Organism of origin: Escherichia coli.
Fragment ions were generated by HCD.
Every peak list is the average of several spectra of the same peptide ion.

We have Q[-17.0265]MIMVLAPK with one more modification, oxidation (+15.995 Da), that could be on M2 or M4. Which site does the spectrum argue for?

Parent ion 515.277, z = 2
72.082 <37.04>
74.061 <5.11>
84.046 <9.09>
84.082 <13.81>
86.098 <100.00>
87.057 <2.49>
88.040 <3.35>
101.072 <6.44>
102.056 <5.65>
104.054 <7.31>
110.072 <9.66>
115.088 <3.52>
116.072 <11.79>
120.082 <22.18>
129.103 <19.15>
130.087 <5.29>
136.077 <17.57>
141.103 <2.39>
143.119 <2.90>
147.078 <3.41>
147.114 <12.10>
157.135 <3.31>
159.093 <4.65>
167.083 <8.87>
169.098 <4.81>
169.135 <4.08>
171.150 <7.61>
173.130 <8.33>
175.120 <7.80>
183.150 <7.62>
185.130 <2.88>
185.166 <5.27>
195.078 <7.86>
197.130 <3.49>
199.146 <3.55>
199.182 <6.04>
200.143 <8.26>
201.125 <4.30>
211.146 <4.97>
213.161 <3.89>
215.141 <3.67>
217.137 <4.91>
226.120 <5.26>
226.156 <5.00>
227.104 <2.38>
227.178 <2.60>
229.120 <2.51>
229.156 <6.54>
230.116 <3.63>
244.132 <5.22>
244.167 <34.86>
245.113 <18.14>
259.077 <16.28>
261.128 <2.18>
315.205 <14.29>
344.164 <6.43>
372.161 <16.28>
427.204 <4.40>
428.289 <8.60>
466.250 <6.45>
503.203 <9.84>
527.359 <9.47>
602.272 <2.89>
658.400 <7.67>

Putting the modification on M2 matches b2 at 259.077, b3 at 372.161 and y6 at 658.400; putting it on M4 does not. Q[-17.0265]M[+15.9949]IMVLAPK, modified at M2.

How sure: 98%
Labelled peaks: 86.098 is imm. L/I | 72.082 is imm. V | 244.167 is y2 | 129.103 is y1-H2O | 259.077 is b2 | 372.161 is b3 | 315.205 is y3 | 84.082 is imm. K-NH3 | 147.114 is y1 | 503.203 is b4 | 527.359 is y5 | 84.046 is a1 | 428.289 is y4 | 195.078 is b2-CH4SO | 658.400 is y6 | 104.054 is imm. M | 344.164 is a3 | 130.087 is y1-NH3 | 185.166 is int VL-CO | 226.156 is y2-H2O | 169.098 is int AP | 213.161 is int VL | 157.135 is int LA-CO | 602.272 is b5 | 185.130 is int LA | 141.103 is int AP-CO | 261.128 is int M[+15.9949]I